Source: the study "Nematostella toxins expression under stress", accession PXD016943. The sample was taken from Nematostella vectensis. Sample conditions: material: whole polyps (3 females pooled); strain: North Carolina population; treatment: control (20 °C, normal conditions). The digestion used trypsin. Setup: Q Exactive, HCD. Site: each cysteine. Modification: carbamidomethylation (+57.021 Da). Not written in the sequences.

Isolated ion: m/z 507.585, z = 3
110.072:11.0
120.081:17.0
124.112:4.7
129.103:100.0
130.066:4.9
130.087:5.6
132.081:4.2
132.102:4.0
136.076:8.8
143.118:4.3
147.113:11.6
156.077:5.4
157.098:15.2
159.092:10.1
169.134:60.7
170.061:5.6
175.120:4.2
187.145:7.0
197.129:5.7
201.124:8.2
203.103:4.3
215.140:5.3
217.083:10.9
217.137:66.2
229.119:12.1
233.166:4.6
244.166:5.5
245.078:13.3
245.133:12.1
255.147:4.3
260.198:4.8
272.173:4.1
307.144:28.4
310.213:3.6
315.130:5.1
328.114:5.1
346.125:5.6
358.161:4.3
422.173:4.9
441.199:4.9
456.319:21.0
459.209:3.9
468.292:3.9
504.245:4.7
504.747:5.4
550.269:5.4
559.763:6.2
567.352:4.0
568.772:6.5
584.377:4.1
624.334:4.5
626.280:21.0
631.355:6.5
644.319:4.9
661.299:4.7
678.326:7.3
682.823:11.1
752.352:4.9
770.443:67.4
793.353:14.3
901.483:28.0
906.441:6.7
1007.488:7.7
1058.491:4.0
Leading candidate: GVIDETLDQKDCK, secure
Mods: only the fixed ones
Monoisotopic mass: 1519.7188 Da
Share of listed intensity explained: 37%
Backbone bonds with an ion: 11 of 12
Observed mass: 1519.733 Da
Peak assignments:
a2	129.10
y2	307.14
y10^2+	626.28
b2	157.10
y6	793.35
y1	147.11
y11^2+	682.82
y8	1007.49
y5	678.33
y7	906.44
y9^2+	568.77
y9-H2O^2+	559.76
int(DET)	346.13
y1-NH3	130.09
y4	550.27
y8^2+ M+1	504.75
int(DET-H2O)	328.11
y3	422.17
y8^2+	504.25
y5-NH3	661.30
int(IDE)	358.16
int(IDET)	459.21